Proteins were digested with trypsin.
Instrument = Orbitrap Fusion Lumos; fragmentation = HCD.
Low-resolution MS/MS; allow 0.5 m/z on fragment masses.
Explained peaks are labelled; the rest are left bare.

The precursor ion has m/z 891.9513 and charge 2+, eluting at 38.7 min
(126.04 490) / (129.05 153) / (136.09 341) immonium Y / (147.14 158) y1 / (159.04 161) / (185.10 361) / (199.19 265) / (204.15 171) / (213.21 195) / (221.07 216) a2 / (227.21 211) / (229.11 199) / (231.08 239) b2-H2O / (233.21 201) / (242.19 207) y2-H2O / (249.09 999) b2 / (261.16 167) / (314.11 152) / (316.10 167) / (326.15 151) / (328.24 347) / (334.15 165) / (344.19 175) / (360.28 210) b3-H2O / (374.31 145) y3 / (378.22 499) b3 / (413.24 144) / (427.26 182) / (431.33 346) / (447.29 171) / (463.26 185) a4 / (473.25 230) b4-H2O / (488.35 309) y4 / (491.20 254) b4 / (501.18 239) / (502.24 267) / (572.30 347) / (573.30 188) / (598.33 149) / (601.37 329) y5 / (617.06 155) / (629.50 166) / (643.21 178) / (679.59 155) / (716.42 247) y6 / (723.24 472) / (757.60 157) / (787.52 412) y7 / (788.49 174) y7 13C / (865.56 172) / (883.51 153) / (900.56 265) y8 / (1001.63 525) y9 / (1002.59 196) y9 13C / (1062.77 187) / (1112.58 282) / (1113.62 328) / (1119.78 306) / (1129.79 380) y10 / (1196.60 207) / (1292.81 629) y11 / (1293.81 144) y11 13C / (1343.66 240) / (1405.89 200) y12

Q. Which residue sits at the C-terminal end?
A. K, lysine.

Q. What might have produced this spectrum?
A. M[Oxidation]TELYQTLADLNNIK
Probability: 99%